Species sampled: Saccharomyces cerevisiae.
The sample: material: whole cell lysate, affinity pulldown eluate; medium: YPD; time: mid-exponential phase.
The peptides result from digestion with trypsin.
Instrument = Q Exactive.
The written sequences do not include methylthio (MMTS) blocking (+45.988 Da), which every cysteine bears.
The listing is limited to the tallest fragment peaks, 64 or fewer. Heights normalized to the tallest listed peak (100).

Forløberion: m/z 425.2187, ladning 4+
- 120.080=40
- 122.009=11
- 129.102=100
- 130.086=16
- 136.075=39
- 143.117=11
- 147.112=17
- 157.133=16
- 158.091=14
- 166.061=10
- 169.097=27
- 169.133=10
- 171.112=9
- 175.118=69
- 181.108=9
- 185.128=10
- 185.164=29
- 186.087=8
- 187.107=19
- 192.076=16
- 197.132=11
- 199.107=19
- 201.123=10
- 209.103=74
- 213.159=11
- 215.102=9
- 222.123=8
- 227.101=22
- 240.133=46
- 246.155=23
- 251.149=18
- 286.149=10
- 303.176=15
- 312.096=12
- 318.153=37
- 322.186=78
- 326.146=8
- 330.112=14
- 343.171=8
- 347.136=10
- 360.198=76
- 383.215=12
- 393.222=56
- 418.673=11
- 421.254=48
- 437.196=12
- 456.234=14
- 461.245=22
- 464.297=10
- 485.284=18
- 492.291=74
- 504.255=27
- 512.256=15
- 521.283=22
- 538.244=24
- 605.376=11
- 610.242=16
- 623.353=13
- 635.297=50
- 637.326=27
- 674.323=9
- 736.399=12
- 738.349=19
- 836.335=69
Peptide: AHLVAIEKPECTGQR
Probability: 99%
Modified residues: only the fixed ones
Molecular formula: C71H120N22O22S2
Intensity explained: 39%
Bond coverage: 11 of 14
Species: Saccharomyces cerevisiae
Interpreted peaks:
ion	m/z
y1+	175.118
y2+	303.176
y3+	360.198
y4+	461.245
y5+	610.242
y7+	836.335
y7++	418.673
b2+	209.103
b3+	322.186
b4+	421.254
b5+	492.291
b6+	605.376
y1-NH3+	158.091
y2-NH3+	286.149
y3-NH3+	343.171
y4-H2O++	222.123
a2+	181.108
a5+	464.297